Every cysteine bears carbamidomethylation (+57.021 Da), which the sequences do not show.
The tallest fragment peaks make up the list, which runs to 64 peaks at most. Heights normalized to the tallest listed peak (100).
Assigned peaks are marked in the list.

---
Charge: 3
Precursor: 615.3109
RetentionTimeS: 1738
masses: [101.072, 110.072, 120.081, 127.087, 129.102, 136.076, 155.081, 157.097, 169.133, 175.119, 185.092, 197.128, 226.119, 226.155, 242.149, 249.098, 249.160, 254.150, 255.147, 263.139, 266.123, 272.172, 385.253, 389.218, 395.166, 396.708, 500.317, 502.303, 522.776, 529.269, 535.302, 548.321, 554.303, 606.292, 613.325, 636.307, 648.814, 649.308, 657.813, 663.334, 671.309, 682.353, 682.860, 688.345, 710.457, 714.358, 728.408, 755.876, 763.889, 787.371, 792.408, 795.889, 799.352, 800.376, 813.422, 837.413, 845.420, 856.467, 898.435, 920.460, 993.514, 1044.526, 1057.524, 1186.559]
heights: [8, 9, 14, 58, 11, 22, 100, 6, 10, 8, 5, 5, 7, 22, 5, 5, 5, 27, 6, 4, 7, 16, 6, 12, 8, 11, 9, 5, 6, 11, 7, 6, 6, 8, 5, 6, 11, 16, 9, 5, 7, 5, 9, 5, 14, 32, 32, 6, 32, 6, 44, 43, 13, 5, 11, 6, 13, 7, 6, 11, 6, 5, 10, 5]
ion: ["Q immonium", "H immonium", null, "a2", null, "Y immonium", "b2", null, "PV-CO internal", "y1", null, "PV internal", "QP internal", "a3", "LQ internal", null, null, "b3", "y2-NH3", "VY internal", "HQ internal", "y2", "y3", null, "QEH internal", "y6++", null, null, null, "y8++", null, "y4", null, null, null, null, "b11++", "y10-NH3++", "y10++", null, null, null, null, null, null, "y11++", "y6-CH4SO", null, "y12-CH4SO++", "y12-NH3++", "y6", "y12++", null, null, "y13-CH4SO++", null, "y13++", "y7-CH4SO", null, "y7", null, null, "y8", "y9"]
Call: GPVYLQEHQPM(+15.99)YLPR - very high, 99%
Formula: C84H126N22O23S
Precursor error: +1.2 ppm
Bonds covered: 12 of 14
From protein: Alveolin domain containing intermediate filament IMC14 (BN1205_073840, V4YVB5)
Residues: 651-665
Residues the ladder does not order: G1-P2, P10-M11

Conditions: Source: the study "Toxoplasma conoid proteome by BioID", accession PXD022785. The sample comes from Toxoplasma gondii RH. About 2 billion tachyzoites given 150 µM biotin for 24 h, lysed in RIPA, streptavidin magnetic bead enrichment, on-bead trypsin digestion, C18 desalting; nano-UPLC C18 30-min gradient, Q Exactive DDA top-20 HCD, positive mode. Sample details: strain: RH Δku80 TATi; material: tachyzoites; treatment: biotin; dose: 150 µM; time: 24 h; medium: ED1 medium in human foreskin fibroblasts; extract: streptavidin pulldown. Digestion: trypsin. Spectra were acquired on Q Exactive.